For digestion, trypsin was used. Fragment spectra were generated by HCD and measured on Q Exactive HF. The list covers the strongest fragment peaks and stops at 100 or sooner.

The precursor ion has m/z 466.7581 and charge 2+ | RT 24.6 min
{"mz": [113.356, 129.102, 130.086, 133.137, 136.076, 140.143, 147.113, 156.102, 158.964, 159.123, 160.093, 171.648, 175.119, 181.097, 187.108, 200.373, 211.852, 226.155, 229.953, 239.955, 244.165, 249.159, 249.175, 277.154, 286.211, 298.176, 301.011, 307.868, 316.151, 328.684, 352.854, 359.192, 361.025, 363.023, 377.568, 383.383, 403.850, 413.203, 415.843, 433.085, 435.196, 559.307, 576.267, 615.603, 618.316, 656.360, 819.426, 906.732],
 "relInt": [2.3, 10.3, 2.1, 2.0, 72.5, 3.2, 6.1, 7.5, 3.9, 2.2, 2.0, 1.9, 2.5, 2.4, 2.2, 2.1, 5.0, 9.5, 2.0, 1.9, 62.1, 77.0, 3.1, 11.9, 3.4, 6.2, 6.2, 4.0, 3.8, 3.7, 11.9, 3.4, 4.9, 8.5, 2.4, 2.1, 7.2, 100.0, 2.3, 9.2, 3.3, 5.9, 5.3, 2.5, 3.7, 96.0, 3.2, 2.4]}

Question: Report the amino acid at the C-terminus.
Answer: Lysine (K)

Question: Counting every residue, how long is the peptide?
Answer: Number of residues: 7.

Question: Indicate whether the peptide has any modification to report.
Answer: Yes. The peptide carries the following: lactylation on K4.

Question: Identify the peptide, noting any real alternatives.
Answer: {"LYPK[Lactyl]DPK": "probable"}

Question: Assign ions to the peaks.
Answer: 147.113 y1, 244.165 y2, 359.192 y3, 559.307 y4, 656.360 y5, 328.684 y5^2, 819.426 y6, 277.154 b2, 129.102 y1-H2O, 130.086 y1-NH3, 226.155 y2-H2O, 249.159 a2, 298.176 int(PK[Lactyl]), 316.151 int(K[Lactyl]D), 413.203 int(PK[Lactyl]D), 576.267 int(YPK[Lactyl]D), 136.076 Imm-Y

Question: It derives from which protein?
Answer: Glutathione S-transferase 1 isoform X1 (LOC113214303, A0A9C6XWQ3, Frankliniella occidentalis), residues 86 to 92; the same sequence is also encoded elsewhere (other genes: 2).

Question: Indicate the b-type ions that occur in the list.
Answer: b2.

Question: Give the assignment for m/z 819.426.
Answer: The signal at m/z 819.426 corresponds to y6, namely the last 6 residues (YPKDPK), charge 1+.

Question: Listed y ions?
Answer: y1, y2, y3, y4, y5 and y6.